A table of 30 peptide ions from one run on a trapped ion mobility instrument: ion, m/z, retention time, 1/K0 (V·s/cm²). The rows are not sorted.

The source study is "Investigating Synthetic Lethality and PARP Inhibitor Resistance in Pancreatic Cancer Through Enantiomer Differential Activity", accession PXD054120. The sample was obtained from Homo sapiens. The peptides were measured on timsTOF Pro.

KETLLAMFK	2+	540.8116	34.4	0.877
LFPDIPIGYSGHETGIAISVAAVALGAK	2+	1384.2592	56.6	1.402
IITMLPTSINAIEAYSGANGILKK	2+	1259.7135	50.6	1.399
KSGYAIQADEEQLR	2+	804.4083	23.0	1.055
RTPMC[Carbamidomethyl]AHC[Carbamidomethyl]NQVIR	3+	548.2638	14.2	0.809
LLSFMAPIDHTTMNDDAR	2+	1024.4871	40.2	1.192
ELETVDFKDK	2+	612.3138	23.3	0.954
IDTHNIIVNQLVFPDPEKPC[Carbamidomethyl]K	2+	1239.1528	40.6	1.326
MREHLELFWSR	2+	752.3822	33.3	1.035
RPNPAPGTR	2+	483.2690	7.4	0.835
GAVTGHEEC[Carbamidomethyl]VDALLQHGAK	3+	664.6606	26.7	0.936
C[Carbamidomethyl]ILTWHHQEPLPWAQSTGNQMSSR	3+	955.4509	36.2	1.031
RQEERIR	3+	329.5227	6.7	0.661
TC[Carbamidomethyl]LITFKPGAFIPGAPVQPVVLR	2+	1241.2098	49.9	1.326
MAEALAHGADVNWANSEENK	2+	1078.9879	29.2	1.222
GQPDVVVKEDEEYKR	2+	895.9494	18.9	1.151
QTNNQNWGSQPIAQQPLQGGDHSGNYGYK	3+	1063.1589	29.1	0.994
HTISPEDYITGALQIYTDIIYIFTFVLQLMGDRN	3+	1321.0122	59.0	1.191
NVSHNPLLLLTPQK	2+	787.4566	36.2	1.078
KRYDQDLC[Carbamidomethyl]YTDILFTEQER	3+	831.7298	38.4	0.947
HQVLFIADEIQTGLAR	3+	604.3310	57.8	0.893
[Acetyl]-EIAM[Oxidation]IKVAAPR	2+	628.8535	22.0	0.935
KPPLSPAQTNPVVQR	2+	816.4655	21.7	1.060
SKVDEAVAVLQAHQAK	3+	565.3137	26.2	0.892
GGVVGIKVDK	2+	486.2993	18.8	0.831
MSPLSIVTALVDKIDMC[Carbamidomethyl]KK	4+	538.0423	58.3	0.814
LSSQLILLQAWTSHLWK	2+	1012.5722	56.1	1.288
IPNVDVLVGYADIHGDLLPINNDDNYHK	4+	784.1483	49.6	1.042
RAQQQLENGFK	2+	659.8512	15.7	0.973
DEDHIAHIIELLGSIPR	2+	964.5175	52.4	1.156